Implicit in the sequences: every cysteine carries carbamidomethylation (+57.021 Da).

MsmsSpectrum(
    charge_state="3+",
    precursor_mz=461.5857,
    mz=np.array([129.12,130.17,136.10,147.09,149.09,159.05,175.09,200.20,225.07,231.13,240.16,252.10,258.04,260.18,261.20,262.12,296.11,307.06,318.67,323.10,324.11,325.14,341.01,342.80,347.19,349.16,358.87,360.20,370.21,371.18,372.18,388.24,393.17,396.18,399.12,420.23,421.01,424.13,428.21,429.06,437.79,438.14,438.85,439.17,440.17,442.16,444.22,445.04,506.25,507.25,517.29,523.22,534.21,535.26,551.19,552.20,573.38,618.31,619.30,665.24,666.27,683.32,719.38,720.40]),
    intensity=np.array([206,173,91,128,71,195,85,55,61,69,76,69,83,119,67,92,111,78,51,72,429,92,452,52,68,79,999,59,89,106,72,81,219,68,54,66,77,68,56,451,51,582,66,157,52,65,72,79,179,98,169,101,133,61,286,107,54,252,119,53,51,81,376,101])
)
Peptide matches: {"WHNLLTTEQLK": "99%"}
Modified residues: none
Molecular formula: C63H99N17O18
Calculated mass: 1381.7354 Da
Error: -0.1 ppm
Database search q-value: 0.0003
Protein match: Sulfotransferase (Tery_2110, Q113H8)
Protein positions: 254-264
Peak labels: 129.12 = y1-18, 147.09 = y1, 159.05 = imm(W), 260.18 = y2, 296.11 = a2, 324.11 = b2, 360.20 = y6^2, 370.21 = y3-18, 371.18 = y3-17, 388.24 = y3, 420.23 = b3-18, 438.14 = b3, 517.29 = y4, 523.22 = a4, 534.21 = b4-17, 535.26 = b4-17+i, 551.19 = b4, 552.20 = b4+i, 618.31 = y5, 619.30 = y5+i, 719.38 = y6, 720.40 = y6+i

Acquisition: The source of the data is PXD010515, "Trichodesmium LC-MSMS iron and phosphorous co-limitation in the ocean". The specimen is from Trichodesmium erythraeum IMS101. Sample conditions: strain: IMS101. Protein cleavage by trypsin. Acquired on Orbitrap Fusion. Fragment masses are of low resolution, good to about 0.5 m/z.